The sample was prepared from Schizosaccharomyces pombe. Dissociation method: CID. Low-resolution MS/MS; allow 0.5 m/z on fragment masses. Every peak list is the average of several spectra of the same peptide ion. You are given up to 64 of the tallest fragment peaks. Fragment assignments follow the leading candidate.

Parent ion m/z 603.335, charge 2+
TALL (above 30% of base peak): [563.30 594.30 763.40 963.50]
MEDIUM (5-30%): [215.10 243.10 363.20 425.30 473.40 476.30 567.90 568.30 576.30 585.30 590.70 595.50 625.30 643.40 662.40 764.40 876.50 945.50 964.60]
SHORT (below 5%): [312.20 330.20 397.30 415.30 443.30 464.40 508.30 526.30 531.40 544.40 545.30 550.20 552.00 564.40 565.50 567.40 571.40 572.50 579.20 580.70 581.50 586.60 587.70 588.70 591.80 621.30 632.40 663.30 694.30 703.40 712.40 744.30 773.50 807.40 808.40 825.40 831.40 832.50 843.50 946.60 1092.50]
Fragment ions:
mz,ion
363.20,y3
476.30,y4
563.30,y5
662.40,y6
763.40,y7
876.50,y8
963.50,y9
1092.50,y10
243.10,b2
330.20,b3
443.30,b4
544.40,b5
643.40,b6
843.50,b8
945.50,y9-H2O
473.40,y9-H2O(2+)
312.20,b3-H2O
425.30,b4-H2O
526.30,b5-H2O
625.30,b6-H2O
712.40,b7-H2O
825.40,b8-H2O
215.10,a2
415.30,a4
594.30,parent-H2O(2+)
564.40,y5 13C
663.30,y6 13C
764.40,y7 13C
964.60,y9 13C
First choice: LESLTVSLSEK (confidence 99%)
Modifications: none | Calculated mass: 1204.6551 Da | Cleavages seen: 8 of 10 | Order not shown by the fragments: S9-K11